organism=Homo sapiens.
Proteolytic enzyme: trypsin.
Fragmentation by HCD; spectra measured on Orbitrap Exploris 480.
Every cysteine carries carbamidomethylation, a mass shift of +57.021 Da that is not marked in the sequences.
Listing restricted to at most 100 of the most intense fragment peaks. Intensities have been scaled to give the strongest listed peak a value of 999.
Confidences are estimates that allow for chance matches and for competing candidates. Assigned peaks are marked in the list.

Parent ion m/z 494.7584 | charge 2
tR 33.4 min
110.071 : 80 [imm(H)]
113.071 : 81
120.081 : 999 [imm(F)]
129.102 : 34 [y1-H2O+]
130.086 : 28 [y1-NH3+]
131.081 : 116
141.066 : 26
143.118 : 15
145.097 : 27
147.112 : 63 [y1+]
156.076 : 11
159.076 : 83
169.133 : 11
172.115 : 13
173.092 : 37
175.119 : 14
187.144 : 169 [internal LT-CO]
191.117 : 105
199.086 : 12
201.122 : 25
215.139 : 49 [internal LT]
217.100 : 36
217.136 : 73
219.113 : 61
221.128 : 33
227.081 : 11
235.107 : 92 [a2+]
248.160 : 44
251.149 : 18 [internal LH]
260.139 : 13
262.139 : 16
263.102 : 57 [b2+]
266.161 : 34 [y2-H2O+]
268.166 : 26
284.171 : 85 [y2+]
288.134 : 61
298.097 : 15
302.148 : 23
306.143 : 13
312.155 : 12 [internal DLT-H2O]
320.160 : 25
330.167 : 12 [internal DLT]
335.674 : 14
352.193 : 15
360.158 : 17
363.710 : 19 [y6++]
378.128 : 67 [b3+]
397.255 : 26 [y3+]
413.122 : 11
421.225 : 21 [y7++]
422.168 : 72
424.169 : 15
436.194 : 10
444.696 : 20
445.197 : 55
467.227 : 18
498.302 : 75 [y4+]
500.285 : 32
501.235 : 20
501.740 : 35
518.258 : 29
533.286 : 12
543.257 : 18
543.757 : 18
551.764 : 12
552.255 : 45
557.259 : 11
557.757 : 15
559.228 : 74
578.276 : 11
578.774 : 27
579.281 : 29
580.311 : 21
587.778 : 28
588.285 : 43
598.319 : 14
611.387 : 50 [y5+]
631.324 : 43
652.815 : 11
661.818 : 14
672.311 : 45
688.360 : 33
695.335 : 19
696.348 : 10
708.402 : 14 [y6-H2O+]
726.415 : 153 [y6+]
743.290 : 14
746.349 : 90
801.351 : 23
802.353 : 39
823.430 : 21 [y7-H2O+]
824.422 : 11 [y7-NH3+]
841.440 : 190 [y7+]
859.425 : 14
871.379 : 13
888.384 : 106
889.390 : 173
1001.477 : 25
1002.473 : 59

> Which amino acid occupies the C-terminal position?
Lysine, K.

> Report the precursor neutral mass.
By the relation M = (m/z − 1.00728) × 2, M is 987.502 Da.

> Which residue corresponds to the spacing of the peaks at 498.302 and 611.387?
The difference is 113.085, which corresponds to leucine or isoleucine (L/I), residue mass 113.084.

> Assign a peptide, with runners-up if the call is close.
FDDLTLHK (prob. 99%)

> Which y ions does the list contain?
y1, y2, y3, y4, y5, y6 and y7.

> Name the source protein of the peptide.
Keratin, type I cytoskeletal 20 (KRT20, P35900), residues 180 to 187.

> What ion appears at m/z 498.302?
m/z 498.302 is assigned as y4+, that is, the last 4 residues (TLHK), charge 1+.